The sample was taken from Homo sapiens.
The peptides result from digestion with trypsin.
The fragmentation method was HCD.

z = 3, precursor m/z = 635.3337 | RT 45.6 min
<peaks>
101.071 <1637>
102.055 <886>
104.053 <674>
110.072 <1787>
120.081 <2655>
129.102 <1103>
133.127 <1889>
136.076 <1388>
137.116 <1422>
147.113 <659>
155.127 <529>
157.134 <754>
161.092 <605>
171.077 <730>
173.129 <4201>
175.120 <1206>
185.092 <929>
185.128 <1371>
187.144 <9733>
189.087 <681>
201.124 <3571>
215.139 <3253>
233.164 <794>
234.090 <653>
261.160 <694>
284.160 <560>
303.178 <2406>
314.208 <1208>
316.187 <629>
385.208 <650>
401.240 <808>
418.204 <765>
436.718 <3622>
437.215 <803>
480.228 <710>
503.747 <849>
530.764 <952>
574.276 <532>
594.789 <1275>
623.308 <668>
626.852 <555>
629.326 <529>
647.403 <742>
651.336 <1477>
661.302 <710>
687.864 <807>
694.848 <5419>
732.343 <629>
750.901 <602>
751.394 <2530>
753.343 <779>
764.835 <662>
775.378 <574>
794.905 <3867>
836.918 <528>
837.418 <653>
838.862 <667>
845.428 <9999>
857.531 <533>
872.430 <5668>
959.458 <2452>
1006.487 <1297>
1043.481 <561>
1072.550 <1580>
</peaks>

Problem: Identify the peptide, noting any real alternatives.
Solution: TLTSLSLQGNTVRDDGAR - 99%

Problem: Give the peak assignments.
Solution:
| m/z | ion |
|---|---|
| 175.120 | y1 |
| 303.178 | y3 |
| 418.204 | y4 |
| 530.764 | y10(2+) |
| 594.789 | y11(2+) |
| 651.336 | y12(2+) |
| 694.848 | y13(2+) |
| 751.394 | y14(2+) |
| 794.905 | y15(2+) |
| 845.428 | y16(2+) |
| 215.139 | b2 |
| 316.187 | b3 |
| 872.430 | y8-NH3 |
| 436.718 | y8-NH3(2+) |
| 1043.481 | y10-NH3 |
| 836.918 | y16-NH3(2+) |
| 385.208 | b4-H2O |
| 187.144 | a2 |
| 629.326 | precursor-H2O(3+) |
| 161.092 | int TS-CO |
| 171.077 | int TS-H2O |
| 173.129 | int SL-CO |
| 189.087 | int TS |
| 201.124 | int SL |
| 314.208 | int LSL |
| 401.240 | int SLSL |
| 101.071 | imm. Q |
| 837.418 | y16-NH3(2+) iso1 |

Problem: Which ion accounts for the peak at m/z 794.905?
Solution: At m/z 794.905: y15(2+), corresponding to the last 15 residues (SLSLQGNTVRDDGAR), charge 2+.

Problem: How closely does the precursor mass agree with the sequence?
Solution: The m/z should be 635.3326 in theory, so the error is +1.8 ppm.

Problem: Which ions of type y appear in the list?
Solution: y1, y3, y4, y10, y11, y12, y13, y14, y15 and y16.